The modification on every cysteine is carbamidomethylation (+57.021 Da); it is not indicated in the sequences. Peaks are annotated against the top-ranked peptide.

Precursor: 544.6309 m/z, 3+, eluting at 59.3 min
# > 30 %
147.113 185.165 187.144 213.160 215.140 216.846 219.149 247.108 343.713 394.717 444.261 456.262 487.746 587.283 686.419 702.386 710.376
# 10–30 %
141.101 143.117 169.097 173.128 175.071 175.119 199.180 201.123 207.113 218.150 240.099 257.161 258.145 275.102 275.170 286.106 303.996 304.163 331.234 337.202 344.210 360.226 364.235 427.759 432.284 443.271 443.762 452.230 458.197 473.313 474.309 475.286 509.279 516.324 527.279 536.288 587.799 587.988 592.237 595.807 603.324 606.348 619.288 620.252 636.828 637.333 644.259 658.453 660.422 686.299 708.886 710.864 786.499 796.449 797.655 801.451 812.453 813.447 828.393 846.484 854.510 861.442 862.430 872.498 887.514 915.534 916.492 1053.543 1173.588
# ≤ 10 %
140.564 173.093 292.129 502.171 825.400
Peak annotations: 147.11 (y1 +K), 702.39 (y7), 801.45 (y8 +V), 872.50 (y9 +A), 636.83 (y13++), 710.38 (y14++ +F), 213.16 (b2 +VI), 360.23 (b3 +F), 516.32 (b5 +VG), 1173.59 (b12), 185.17 (a2), 637.33 (y13++ 13C)
Best hit: VIFVGEDAVDAGGVRK
Confidence: confident
Theoretical neutral mass: 1630.8679 Da | Error: +1.8 ppm | Share of listed intensity explained: 18% | Species: Bos taurus | Neutral mass: 1630.871 Da | Residues the ladder does not order: V1-I2, V4-G5, E6-D7, D10-G12, G13-R15

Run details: Sampled organism(s): Bos taurus. The sample: material: hypothalamic arcuate nucleus. The proteins had been digested by trypsin. Instrument = Q Exactive HF; fragmentation = HCD.